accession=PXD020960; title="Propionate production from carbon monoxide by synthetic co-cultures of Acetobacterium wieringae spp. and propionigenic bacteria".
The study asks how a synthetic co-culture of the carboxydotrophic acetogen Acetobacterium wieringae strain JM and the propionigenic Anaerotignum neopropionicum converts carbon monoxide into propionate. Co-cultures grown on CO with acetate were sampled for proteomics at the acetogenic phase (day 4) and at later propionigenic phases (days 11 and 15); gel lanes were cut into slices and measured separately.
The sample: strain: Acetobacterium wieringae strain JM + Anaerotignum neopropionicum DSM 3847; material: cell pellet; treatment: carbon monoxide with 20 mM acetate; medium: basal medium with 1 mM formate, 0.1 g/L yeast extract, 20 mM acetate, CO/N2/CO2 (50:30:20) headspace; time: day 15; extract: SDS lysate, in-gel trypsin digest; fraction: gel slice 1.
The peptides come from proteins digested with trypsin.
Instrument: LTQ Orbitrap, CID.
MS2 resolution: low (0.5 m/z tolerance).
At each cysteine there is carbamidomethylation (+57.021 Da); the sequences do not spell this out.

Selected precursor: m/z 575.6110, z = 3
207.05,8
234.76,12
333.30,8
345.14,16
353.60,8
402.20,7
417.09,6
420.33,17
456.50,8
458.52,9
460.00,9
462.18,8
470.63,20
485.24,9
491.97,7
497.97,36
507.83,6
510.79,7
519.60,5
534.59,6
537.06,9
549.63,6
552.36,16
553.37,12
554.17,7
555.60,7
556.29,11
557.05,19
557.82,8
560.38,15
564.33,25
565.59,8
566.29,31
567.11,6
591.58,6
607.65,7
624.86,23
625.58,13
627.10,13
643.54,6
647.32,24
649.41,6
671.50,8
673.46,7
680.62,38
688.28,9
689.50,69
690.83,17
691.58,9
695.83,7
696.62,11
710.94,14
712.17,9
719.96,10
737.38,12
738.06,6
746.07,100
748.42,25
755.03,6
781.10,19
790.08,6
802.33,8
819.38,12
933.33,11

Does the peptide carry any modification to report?
No reportable modification.

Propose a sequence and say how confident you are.
AYIEHGMHNQAQPTK
Estimated probability: 99%

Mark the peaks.
345.14 y3 | 462.18 y8^2 | 556.29 y10^2 | 624.86 y11^2 | 689.50 y12^2 | 746.07 y13^2 | 497.97 y13^3 | 671.50 b6 | 802.33 b7 | 470.63 b8^2 | 591.58 b10^2 | 627.10 b11^2 | 690.83 b12^2 | 790.08 b14^2 | 781.10 b14-18^2 | 207.05 a2

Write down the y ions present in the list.
y3, y8, y10, y11, y12 and y13.

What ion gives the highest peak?
Ion y13^2 is the peak at m/z 746.07: the last 13 residues (IEHGMHNQAQPTK), charge 2+.